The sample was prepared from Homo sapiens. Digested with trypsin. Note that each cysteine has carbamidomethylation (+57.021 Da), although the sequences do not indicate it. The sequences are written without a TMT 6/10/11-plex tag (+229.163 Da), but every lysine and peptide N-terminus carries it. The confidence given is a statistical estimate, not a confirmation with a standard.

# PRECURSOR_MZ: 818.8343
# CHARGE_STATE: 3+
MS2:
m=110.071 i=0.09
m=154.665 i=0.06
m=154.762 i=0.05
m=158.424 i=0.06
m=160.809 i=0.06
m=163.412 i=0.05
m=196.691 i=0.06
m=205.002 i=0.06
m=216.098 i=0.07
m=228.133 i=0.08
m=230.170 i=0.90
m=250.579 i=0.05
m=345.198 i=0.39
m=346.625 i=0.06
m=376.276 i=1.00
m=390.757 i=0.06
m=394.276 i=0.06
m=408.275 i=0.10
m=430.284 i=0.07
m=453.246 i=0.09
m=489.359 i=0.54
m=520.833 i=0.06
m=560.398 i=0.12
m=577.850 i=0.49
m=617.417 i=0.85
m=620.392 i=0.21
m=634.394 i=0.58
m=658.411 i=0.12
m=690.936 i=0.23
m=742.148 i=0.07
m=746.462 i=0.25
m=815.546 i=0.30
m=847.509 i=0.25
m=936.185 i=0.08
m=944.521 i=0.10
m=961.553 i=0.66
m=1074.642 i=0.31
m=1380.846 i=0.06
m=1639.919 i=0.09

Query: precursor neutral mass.
Multiplying (m/z − 1.00728) by 3 gives a neutral mass of 2453.481 Da.

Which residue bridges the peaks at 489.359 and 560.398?
The step is 71.039; alanine (A) has residue mass 71.037 and matches it.

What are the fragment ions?
376.28 (y1 +K) | 489.36 (y2 +I) | 560.40 (y3 +A) | 617.42 (y4 +G) | 746.46 (y5 +E) | 847.51 (y6 +T) | 961.55 (y7 +N) | 1074.64 (y8 +I) | 345.20 (b1 +D) | 815.55 (b3 +LK) | 408.28 (b3++) | 520.83 (b5++ +PQ) | 577.85 (b6++ +N) | 634.39 (b7++ +L) | 690.94 (b8++ +L) | 944.52 (y7-NH3) | 430.28 (a2) | 216.10 (internal NT) | 228.13 (internal NL) | 453.25 (internal PQNL) | 230.17 (tag ion)

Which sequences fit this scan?
DLKPQNLLINTEGAIK
ID confidence: near certain, 99%

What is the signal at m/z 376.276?
Ion y1 is the peak at m/z 376.276: the last residue (K), charge 1+.

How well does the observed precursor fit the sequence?
Theoretical m/z 818.8348; mass error -0.6 ppm.

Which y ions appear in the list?
y1, y2, y3, y4, y5, y6, y7 and y8.

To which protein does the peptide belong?
Cyclin-dependent kinase 2 (CDK2, P24941), residues 127 to 142.